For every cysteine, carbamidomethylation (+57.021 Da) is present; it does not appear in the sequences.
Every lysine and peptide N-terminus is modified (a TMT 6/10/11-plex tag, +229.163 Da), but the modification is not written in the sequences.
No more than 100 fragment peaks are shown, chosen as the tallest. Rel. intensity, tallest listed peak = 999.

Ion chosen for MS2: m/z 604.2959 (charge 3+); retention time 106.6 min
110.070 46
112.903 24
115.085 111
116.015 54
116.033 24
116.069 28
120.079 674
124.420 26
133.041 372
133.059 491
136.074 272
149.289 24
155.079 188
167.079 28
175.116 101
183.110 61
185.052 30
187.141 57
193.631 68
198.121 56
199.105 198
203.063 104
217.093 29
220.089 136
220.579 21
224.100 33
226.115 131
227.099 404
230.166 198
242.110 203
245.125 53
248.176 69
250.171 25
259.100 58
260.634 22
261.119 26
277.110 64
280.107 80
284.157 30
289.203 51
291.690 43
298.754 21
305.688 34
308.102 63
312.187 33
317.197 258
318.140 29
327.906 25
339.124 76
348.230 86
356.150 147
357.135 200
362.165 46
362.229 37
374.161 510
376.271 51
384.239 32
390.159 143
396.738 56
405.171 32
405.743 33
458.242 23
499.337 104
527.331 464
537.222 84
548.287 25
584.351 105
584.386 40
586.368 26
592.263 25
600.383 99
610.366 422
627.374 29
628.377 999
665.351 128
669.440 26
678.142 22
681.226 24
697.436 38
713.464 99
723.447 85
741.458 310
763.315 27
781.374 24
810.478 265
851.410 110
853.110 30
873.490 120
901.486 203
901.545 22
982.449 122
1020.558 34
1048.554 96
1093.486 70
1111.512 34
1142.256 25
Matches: {"SPLTICFPEYPGSN": "almost certain, 99%"}
Formula: C79[13C]4H124N17[15N]O25S
Theoretical neutral mass: 1809.8810 Da
Precursor mass error: -8.4 ppm
Intensity explained: 75%
Cleavages seen: 11 of 13
Protein match: Guanine nucleotide-binding protein G(o) subunit alpha (Gnao1, P18872)
Location: 282-295
Observed mass: 1809.866 Da
Termini: one end was not made by the enzyme
Peak identities: 133.059: y_1+ | 220.089: y_2+ | 277.110: y_3+ | 374.161: y_4+ | 537.222: y_5+ | 763.315: y_7+ | 317.197: b_1+ | 527.331: b_3+ | 628.377: b_4+ | 741.458: b_5+ | 901.486: b_6+ | 1048.554: b_7+ | 116.033: y_1-NH3+ | 203.063: y_2-NH3+ | 259.100: y_3-H2O+ | 356.150: y_4-H2O+ | 357.135: y_4-NH3+ | 610.366: b_4-H2O+ | 723.447: b_5-H2O+ | 289.203: a_1+ | 499.337: a_3+ | 600.383: a_4+ | 713.464: a_5+ | 873.490: a_6+ | 1020.558: a_7+ | 155.079: internal PG | 199.105: internal PE-CO | 224.100: internal PGS-H2O | 227.099: internal PE | 242.110: internal PGS | 245.125: internal FP | 261.119: internal YP | 280.107: internal CF-CO | 308.102: internal CF | 312.187: internal PLT | 318.140: internal YPG | 390.159: internal PEY | 405.171: internal YPGS | 120.079: imm F | 133.041: imm C(cam) | 136.074: imm Y | 230.166: intact tag

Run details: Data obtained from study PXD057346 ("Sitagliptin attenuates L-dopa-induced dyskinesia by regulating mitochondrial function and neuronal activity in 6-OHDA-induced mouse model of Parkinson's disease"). Source organism: Mus musculus. The digesting enzyme was trypsin. Spectra from Orbitrap Exploris 240, fragmentation method HCD.